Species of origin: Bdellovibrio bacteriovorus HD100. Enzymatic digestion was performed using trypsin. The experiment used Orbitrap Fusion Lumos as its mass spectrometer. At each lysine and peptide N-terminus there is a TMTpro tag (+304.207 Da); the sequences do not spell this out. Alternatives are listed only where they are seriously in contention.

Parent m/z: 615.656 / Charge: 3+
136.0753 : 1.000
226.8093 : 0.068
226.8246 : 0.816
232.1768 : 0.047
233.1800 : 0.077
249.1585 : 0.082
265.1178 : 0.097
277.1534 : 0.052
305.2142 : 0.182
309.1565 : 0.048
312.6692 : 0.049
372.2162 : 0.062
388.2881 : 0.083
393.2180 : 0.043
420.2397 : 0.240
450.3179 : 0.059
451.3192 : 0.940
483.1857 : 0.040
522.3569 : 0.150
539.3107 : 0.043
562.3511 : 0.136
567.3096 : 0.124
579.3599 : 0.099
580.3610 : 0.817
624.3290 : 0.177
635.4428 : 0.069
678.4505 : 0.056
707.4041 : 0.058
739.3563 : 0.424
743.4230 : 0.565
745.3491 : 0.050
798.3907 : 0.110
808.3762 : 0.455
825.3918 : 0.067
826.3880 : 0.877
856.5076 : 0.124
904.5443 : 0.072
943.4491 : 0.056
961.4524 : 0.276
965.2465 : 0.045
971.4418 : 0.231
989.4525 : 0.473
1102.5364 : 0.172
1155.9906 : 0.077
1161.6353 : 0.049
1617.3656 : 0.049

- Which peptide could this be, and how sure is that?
  DFGDSYLYEK (confidence 99%)

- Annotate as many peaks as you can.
  immonium Y at 136.0753; y1 at 451.3192; b5 at 826.3880; y2 at 580.3610; y3 at 743.4230; b6 at 989.4525; b5-H2O at 808.3762; b4 at 739.3563; a6 at 961.4524; b1 at 420.2397; b6-H2O at 971.4418; tag ion at 305.2142; b3 at 624.3290; b7 at 1102.5364; y2-H2O at 562.3511; y4 at 856.5076; b2 at 567.3096; a5 at 798.3907; YL-CO internal at 249.1585; y3++ at 372.2162; YL internal at 277.1534; a2 at 539.3107

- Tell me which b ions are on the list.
  b1, b2, b3, b4, b5, b6 and b7.

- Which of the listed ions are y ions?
  y1, y2, y3 and y4.

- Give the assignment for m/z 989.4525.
  The peak at m/z 989.4525 is b6: the first 6 residues (DFGDSY), charge 1+.